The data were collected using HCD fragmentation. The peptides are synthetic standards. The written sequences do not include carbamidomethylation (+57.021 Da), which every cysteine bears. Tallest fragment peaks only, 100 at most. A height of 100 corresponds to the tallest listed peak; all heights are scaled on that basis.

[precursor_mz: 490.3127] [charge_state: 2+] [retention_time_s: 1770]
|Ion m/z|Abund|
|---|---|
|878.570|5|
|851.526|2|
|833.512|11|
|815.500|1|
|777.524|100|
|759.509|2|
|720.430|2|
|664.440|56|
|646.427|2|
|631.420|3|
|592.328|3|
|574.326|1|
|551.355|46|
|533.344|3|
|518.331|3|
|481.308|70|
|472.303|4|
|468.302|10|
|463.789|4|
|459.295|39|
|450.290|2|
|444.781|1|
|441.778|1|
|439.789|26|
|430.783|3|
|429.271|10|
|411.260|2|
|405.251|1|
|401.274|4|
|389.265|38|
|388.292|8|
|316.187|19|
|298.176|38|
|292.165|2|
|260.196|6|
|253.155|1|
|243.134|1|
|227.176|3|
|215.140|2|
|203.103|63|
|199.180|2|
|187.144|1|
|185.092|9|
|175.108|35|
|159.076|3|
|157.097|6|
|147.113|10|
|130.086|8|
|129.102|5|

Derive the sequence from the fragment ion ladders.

The 2+ precursor at m/z 490.3127 corresponds to a neutral mass of 978.611 Da.

y series, C-terminal residue first, counted from water plus a proton (19.018):
y1 147.113: +128.095 = K
y2 260.196: +113.083 = L/I
y3 388.292: +128.096 = K
y4 551.355: +163.063 = Y
y5 664.440: +113.085 = L/I
y6 777.524: +113.084 = L/I
y7 878.570: +101.046 = T
Taking the last y ion from MH+ leaves 101.05 = T

b series, N-terminal end first, starting from the mass of a proton (1.007):
b2 203.103: +202.096 = tentatively A + M, or T + T, order unknown
b3 316.187: +113.084 = L/I
b4 429.271: +113.084 = L/I
b5 592.328: +163.057 = Y
b6 720.430: +128.102 = K
b7 833.512: +113.082 = L/I
Gap between the last b ion and the whole peptide (MH+, less water): 128.10 = K

The matched peptide reads TTLLYKLK and has a calculated mass of 978.611 Da. Telling L from I takes more than these masses.

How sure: almost certain, 99%
Matched peaks:
y1: 147.113
y2: 260.196
y3: 388.292
y4: 551.355
y5: 664.440
y6: 777.524
y6++: 389.265
y7: 878.570
y7++: 439.789
b2: 203.103
b3: 316.187
b4: 429.271
b5: 592.328
b6: 720.430
b7: 833.512
y1-H2O: 129.102
y1-NH3: 130.086
y4-H2O: 533.344
y7-H2O++: 430.783
b2-H2O: 185.092
b3-H2O: 298.176
b4-H2O: 411.260
b5-H2O: 574.326
b7-H2O: 815.500
a2: 175.108
a4: 401.274
p-H2O++: 481.308
internal-TL-CO: 187.144
internal-LL-CO: 199.180
internal-TL: 215.140
internal-LL: 227.176
internal-YK: 292.165
internal-LYK: 405.251
internal-LLYK: 518.331